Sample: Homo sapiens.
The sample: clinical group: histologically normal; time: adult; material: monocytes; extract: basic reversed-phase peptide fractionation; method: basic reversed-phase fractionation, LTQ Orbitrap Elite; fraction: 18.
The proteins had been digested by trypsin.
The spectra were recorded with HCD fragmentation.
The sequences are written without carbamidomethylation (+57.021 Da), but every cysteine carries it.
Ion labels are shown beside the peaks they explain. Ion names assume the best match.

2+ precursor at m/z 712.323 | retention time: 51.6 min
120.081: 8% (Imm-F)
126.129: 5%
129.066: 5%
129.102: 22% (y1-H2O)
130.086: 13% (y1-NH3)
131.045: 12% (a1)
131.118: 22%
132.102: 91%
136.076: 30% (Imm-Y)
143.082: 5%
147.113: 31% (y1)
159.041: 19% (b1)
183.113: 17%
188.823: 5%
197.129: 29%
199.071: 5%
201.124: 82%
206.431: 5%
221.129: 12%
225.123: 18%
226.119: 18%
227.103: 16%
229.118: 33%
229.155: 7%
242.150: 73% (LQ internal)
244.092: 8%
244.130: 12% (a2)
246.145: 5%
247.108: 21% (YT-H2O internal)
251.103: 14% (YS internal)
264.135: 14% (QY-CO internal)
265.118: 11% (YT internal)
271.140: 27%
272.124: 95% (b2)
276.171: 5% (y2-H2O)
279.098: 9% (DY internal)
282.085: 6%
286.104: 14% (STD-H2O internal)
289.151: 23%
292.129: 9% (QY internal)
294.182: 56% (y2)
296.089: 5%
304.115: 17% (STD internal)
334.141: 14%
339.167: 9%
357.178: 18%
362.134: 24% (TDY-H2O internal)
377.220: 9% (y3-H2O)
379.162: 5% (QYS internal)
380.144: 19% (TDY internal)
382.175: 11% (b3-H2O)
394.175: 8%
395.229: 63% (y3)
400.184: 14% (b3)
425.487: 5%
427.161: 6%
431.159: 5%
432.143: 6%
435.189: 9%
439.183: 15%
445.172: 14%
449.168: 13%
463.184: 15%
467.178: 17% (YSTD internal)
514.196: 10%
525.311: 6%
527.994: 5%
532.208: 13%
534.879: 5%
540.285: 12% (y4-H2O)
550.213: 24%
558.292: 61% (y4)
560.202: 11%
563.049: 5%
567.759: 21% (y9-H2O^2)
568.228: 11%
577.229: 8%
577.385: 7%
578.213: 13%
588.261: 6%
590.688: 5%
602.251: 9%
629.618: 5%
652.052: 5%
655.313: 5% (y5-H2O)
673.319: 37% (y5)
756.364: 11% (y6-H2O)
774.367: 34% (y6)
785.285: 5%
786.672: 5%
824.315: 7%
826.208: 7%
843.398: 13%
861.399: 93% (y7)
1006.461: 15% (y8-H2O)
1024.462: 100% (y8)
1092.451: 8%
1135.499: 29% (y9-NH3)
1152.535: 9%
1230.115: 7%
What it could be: {"[Carbamyl]-DLQYSTDYTFK": "99%"}
PTMs: carbamylation on the N-terminus; From protein: Receptor-type tyrosine-protein phosphatase C (PTPRC, P08575); Species: Homo sapiens; Neutral mass: 1422.631 Da